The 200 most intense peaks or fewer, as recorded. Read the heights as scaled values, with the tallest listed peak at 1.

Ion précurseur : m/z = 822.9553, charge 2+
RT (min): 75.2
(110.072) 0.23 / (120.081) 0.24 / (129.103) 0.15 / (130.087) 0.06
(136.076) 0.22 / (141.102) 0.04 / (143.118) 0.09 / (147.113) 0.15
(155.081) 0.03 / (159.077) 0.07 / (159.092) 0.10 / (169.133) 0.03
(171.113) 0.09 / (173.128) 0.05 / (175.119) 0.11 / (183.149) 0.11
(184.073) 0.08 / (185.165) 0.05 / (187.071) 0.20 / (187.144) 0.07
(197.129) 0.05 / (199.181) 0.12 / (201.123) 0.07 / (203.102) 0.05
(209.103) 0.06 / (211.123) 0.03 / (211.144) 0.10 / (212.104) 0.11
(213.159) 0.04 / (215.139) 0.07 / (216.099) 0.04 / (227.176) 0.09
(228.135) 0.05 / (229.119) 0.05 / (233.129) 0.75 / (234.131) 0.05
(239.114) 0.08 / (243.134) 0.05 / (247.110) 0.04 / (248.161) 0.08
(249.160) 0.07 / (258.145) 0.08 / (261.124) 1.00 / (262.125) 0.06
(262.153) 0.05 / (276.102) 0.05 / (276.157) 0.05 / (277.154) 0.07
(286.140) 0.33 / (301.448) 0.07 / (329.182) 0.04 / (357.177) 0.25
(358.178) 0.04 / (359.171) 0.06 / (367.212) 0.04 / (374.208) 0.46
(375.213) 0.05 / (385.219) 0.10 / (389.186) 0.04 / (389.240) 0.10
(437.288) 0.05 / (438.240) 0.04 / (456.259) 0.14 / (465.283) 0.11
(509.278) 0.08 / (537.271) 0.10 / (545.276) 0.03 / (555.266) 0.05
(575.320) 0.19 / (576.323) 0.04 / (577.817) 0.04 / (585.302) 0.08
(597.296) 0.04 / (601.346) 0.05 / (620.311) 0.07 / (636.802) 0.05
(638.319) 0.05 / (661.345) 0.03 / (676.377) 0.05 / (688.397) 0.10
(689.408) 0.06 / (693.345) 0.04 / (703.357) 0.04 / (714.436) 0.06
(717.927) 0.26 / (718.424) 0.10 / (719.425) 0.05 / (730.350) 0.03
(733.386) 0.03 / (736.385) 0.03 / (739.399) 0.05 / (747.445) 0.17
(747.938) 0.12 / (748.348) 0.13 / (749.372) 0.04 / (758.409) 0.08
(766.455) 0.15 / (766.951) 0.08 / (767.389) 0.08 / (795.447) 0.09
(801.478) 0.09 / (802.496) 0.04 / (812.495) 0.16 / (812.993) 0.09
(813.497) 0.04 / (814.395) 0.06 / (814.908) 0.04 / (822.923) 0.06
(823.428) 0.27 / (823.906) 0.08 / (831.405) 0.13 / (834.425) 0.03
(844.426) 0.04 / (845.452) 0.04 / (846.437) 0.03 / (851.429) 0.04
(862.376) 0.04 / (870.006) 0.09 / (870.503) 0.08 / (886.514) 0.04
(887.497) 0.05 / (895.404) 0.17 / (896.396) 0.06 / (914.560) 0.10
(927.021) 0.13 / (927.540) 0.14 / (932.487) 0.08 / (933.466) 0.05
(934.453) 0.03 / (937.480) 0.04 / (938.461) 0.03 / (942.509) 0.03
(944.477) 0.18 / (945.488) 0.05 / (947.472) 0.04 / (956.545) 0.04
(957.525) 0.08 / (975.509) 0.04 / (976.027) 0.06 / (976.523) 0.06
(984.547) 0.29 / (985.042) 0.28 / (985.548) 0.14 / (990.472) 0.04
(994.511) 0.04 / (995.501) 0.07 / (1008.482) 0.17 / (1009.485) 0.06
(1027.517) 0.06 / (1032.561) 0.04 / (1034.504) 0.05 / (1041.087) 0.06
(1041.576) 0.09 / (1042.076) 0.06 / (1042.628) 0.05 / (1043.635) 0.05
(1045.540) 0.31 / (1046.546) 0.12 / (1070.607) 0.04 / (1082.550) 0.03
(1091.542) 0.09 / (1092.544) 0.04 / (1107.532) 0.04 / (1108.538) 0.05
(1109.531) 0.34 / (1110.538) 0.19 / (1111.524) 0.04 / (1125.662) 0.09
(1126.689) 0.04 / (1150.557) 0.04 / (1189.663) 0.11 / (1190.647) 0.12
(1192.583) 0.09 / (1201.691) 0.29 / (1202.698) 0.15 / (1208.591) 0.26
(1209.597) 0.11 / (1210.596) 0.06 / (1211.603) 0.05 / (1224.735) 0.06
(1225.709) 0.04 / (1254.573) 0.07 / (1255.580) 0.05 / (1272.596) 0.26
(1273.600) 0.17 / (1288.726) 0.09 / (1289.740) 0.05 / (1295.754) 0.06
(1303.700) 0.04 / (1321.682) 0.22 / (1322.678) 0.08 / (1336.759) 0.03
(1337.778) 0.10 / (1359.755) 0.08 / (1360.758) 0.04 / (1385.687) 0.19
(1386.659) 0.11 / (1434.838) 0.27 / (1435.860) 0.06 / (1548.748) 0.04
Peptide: DAVAVM(ox)QLLLWLEK
Estimated confidence: very strong, 99%
Modifications: oxidation on M6
Molecular formula: C76H125N17O21S
Calculated mass: 1643.8957 Da
Error: +0.2 ppm
Matched intensity: 15%
Bonds covered: 12 of 13
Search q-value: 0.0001
Protein: X-prolyl aminopeptidase (aminopeptidase P) 2, membrane-bound (xpnpep2, Q6ZM25)
Position in protein: 399-412
Taxon: Danio rerio
Precursor neutral mass: 1643.896 Da
Order not shown by the fragments: D1-A2
What each peak is:
  147.11 y1
  276.16 y2
  389.24 y3
  575.32 y4
  688.40 y5
  801.48 y6
  914.56 y7
  1042.63 y8
  1189.66 y9
  1288.73 y10
  1359.76 y11
  187.07 b2
  286.14 b3
  357.18 b4
  844.43 b8
  957.53 b9
  1070.61 b10
  129.10 y1-H2O
  130.09 y1-NH3
  1125.66 y9-CH4SO
  1224.74 y10-CH4SO
  438.24 b5-H2O
  159.08 a2
  258.15 a3
  329.18 a4
  159.09 Imm-W
  358.18 b4 iso1
  576.32 y4 iso1
  1043.64 y8 iso1
  1289.74 y10 iso1
  1360.76 y11 iso1

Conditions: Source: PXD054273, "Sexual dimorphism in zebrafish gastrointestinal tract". Taxonomy: Danio rerio. Recorded for this sample: material: gastrointestinal tract. Proteins were cut into peptides with trypsin. The measurements used Q Exactive HF as the mass spectrometer and HCD for fragmentation.